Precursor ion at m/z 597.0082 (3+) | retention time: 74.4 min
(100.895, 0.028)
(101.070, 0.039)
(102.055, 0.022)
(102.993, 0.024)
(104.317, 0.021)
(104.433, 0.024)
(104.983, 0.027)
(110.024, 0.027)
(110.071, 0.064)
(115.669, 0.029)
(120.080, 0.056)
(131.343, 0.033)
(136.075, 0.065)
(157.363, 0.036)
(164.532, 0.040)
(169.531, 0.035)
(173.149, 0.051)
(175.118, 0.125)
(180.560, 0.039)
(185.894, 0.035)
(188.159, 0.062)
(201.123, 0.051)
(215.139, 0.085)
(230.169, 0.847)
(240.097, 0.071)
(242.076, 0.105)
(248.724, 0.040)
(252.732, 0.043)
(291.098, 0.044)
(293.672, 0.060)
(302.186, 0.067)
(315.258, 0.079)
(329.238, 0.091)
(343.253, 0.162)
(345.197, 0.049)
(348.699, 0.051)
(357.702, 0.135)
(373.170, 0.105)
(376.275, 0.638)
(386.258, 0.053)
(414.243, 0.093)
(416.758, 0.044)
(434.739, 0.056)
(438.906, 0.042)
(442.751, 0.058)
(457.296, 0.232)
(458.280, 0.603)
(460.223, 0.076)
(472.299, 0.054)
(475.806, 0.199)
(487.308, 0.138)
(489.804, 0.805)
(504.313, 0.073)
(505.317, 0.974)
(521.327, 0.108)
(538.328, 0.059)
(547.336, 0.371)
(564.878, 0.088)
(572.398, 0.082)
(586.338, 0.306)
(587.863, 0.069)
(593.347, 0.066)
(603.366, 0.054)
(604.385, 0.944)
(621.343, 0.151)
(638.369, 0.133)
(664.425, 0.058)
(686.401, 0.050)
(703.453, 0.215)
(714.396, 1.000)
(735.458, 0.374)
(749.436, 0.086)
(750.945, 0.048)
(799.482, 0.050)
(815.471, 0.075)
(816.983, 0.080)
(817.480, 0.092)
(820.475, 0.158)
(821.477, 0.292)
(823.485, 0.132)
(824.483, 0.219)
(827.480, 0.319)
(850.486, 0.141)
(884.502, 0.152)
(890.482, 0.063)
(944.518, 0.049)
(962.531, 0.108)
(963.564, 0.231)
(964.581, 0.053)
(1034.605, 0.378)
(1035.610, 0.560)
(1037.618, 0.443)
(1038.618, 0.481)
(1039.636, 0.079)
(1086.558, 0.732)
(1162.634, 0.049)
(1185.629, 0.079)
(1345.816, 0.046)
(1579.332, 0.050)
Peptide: [TMT6plex]-VQEQLGSDVVEK[TMT6plex]
ID confidence: 0.99
Other contenders: none in contention
Calculated mass: 1788.0035 Da; Matched intensity: 43%; Backbone bonds with an ion: 10 of 11; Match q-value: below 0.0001; Protein match: Phosphomannomutase (PMM2, A0ABI7WPV6); Measured neutral mass: 1788.003 Da; Residues whose order the peaks leave open: S7-D8
Fragment ions: 714.40 = b4; 505.32 = y2; 604.39 = y3; 230.17 = tag ion; 1086.56 = b8; 376.28 = y1; 827.48 = b5; 586.34 = b3; 457.30 = b2; 703.45 = y4; 884.50 = b6; 487.31 = y2-H2O; 962.53 = y7; 373.17 = int. LGSD; 329.24 = b1; 1185.63 = b9; 686.40 = a4; 799.48 = a5; 944.52 = y7-H2O; 101.07 = immonium Q; 102.06 = immonium E

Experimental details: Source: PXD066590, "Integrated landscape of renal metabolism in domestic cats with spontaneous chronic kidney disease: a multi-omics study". This one is from Felis catus. Experimental condition: material: kidney cortex. The protein sample was treated with trypsin for digestion. The instrument in this experiment was Orbitrap Fusion Lumos.